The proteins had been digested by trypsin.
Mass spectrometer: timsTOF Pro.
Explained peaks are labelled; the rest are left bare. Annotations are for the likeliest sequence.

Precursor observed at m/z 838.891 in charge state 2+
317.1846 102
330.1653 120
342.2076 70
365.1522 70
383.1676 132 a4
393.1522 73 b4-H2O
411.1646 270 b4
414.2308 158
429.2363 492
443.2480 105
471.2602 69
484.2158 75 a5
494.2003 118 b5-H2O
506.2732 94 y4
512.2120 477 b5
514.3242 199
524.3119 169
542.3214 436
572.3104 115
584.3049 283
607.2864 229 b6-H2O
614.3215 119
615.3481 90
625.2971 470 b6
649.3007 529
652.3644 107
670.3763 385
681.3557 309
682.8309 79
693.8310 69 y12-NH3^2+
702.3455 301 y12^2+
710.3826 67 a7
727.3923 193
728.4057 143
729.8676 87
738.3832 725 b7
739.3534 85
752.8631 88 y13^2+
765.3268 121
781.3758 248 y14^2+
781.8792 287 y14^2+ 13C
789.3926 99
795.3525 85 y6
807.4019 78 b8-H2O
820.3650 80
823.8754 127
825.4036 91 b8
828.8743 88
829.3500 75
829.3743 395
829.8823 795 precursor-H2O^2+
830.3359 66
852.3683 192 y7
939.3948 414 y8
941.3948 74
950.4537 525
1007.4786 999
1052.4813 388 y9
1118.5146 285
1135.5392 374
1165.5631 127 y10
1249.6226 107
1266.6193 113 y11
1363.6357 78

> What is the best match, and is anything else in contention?
DGTHTIISGC[Carbamidomethyl]ESPFR (high, 99%)

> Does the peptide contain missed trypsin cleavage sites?
No site was missed.

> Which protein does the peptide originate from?
L-type lectin-like domain-containing protein (EDS130_LOCUS12893, A0A814DUG3, Adineta ricciae), residues 169 to 183; the same sequence is also encoded elsewhere (other genes: 2).

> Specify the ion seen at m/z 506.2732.
mz=506.2732; ion=y4; description=the last 4 residues (SPFR), charge 1+

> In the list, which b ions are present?
b4, b5, b6, b7 and b8.